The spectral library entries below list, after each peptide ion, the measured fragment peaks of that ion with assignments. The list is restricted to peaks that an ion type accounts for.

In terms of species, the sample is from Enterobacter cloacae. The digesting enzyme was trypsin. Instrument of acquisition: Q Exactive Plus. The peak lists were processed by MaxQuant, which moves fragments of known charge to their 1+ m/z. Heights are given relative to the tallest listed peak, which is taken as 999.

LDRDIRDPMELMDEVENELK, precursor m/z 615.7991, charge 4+
201.123	28	a2
217.081	37	DE-CO internal
226.082	25	EN-H2O internal
229.118	14	b2
244.093	43	EN internal
245.077	75	DE internal
247.075	31	MD internal
260.197	66	y2
343.163	12	VEN internal
355.125	40	ENE-H2O internal
357.176	17	NEL internal
358.144	19	PME internal
371.230	22	y3-H2O
373.136	56	ENE internal
385.219	15	b3
389.240	15	y3
472.207	12	EVEN internal
500.246	108	b4
503.283	122	y4
612.787	14	b10-NH3²⁺
632.326	371	y5
717.293	15	PMELMD internal
731.394	248	y6
791.879	17	b13-H2O²⁺
842.427	50	y7-H2O
860.435	88	y7
867.425	32	b7-NH3
884.460	188	b7
957.460	32	y8-H2O
975.464	204	y8
1084.560	23	a9
1106.506	25	y9
1112.554	134	b9
1213.601	143	a10
1241.594	999	b10
1326.684	200	a11
1354.679	721	b11
1457.723	90	a12
1485.719	285	b12
1600.745	765	b13
1701.794	94	a14
1711.789	47	b14-H2O
1729.787	546	b14
1828.862	34	b15
Reliability: 0.99

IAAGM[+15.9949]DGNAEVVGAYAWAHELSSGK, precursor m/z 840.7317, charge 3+
185.129	315	b2
187.107	27	y2-NH3
200.103	40	AAG internal
201.088	36	AE internal
201.124	35	LS internal
204.134	42	y2
205.064	25	GM[+15.9949] internal
228.135	35	VGA internal
229.119	31	EV internal
243.110	29	GNA internal
256.166	56	b3
276.102	47	AGM[+15.9949] internal
291.166	69	y3
292.131	62	GAY internal
320.093	35	GM[+15.9949]D internal
347.139	33	AAGM[+15.9949] internal
363.169	37	GAYA internal
378.200	162	y4
391.129	31	AGM[+15.9949]D internal
491.285	67	y5
507.755	49	y9²⁺
575.253	35	b6
620.327	110	y6
660.327	60	y12²⁺
757.385	323	y7
787.899	76	y15²⁺
817.349	40	b9
828.422	325	y8
946.395	245	b10
1014.505	422	y9
1022.478	29	y20-NH3²⁺
1028.454	27	b11-NH3
1030.993	79	y20²⁺
1045.467	153	b11
1085.537	392	y10
1133.026	73	y22²⁺
1248.601	466	y11
1272.590	50	b14
1319.641	93	y12
1376.660	999	y13
1475.734	542	y14
1574.803	69	y15
1703.849	202	y16
1774.890	205	y17
1945.954	207	y19
Reliability: 0.99

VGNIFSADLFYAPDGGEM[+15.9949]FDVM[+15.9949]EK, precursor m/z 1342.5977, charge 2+
271.141	211	b3
285.157	71	GNI internal
356.229	155	a4
384.226	87	b4
421.174	26	FSAD internal
423.192	100	y3
503.301	54	a5
514.265	35	b5-NH3
522.260	68	y4
531.295	71	b5
618.326	40	b6
637.288	63	y5
672.344	33	b7-NH3
689.367	22	b7
720.360	38	y6-CH4SO
784.354	62	y6
786.386	57	b8-H2O
787.374	72	b8-NH3
804.396	125	b8
900.445	43	b9-NH3
917.474	128	b9
931.408	39	y7
1064.551	84	b10
1110.475	221	y10-CH4SO
1174.471	216	y10
1322.555	999	y12-CH4SO
1368.526	39	y12-H2O
1386.555	988	y12
1393.598	508	y13-CH4SO
1457.596	436	y13
1556.658	422	y14-CH4SO
1620.655	168	y14
1767.740	67	y15
Reliability: 0.99

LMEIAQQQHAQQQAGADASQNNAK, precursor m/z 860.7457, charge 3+
216.098	33	SQ internal
217.137	640	a2
245.132	420	b2
257.124	41	QQ internal
261.091	95	ME internal
313.189	83	IAQ internal
332.196	88	y3
374.176	722	b3
429.215	72	y4-NH3
446.238	139	y4
557.269	58	y5-NH3
661.333	170	y6
732.366	275	y7
759.371	40	b13-NH3²⁺
819.888	44	y16²⁺
820.383	66	y16²⁺ 13C
847.399	196	y8
874.919	39	y17-H2O²⁺
918.436	118	y9
975.452	821	y10
1029.475	40	y11-NH3
1046.489	361	y11
1104.025	54	y21²⁺
1157.525	63	y12-NH3
1168.556	132	y22²⁺
1278.616	86	b11
1285.566	49	y13-NH3
2004.923	225	y19-H2O
2022.947	92	y19
2076.953	205	y20-NH3
2093.973	999	y20
2319.105	137	y22-NH3
Reliability: 0.99

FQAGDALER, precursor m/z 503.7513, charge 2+
84.045	43	immonium E-H2O
86.097	308	immonium L/I
101.072	40	immonium Q
102.056	40	immonium E
112.088	22	immonium R-NH3
120.081	999	immonium F
158.094	24	y1-NH3
175.120	188	y1
244.094	22	AGD internal
259.109	126	b2-NH3
276.134	250	b2
304.160	30	y2
347.171	34	b3
400.219	22	y3-NH3
417.247	31	y3
488.285	237	y4
603.308	48	y5
660.334	260	y6
731.371	946	y7
841.419	147	y8-H2O
842.403	165	y8-NH3
859.424	42	y8
Reliability: 0.99

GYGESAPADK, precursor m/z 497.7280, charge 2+
70.066	87	immonium P
84.045	22	immonium E-H2O
84.082	81	immonium K-NH3
88.040	15	immonium D
102.056	17	immonium E
129.103	116	y1-H2O
130.087	36	y1-NH3
136.076	475	immonium Y
141.066	13	SA-H2O internal
141.102	11	AP-CO internal
147.113	81	y1
159.077	38	SA internal
169.061	12	GE-H2O internal
169.098	18	AP internal
187.072	77	GE internal
193.098	999	a2
221.093	218	b2
256.094	19	GES-H2O internal
262.140	66	y2
274.104	18	GES internal
278.114	86	b3
284.125	112	PAD internal
333.177	30	y3
355.161	13	APAD internal
412.222	33	y4-H2O
430.231	506	y4
501.268	73	y5
547.215	16	b6-H2O
588.300	260	y6
717.340	56	y7
756.349	24	y8-H2O
774.365	579	y8
Reliability: 0.99